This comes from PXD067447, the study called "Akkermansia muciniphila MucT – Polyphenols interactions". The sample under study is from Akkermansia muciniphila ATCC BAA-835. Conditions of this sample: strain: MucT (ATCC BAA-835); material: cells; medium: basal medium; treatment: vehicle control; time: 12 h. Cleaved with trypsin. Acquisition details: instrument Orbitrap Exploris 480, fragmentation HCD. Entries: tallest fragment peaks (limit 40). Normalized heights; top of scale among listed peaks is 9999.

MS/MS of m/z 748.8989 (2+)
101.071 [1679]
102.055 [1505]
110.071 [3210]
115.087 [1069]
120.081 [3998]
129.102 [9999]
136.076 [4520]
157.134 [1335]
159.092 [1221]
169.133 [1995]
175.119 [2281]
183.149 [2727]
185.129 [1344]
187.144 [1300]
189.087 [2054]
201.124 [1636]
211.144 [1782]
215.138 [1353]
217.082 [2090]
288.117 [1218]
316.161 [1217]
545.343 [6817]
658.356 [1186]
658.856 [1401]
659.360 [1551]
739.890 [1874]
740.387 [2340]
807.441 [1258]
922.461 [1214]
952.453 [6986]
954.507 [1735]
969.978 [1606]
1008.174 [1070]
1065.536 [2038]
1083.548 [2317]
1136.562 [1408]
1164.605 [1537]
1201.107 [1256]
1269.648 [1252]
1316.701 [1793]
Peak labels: 102.055 -> imm E, 120.081 -> imm F, 175.119 -> y1, 316.161 -> y3-NH3, 545.343 -> y5, 739.890 -> precursor-H2O++, 740.387 -> precursor-NH3++, 807.441 -> y7, 952.453 -> b8, 954.507 -> y8, 1065.536 -> b9, 1083.548 -> y9, 1164.605 -> b10
Peptide candidates:
#1 SGIREFFDLVTGR (99%)
Modified residues: none; Elemental formula: C67H105N19O20; Intensity explained: 40%; Bond coverage: 7 of 12; Protein: Aminotransferase (Amuc_1771, B2UMN3); Species: Akkermansia muciniphila; Observed mass: 1495.783 Da; Order not shown by the fragments: S1-R4, F7-D8, T11-G12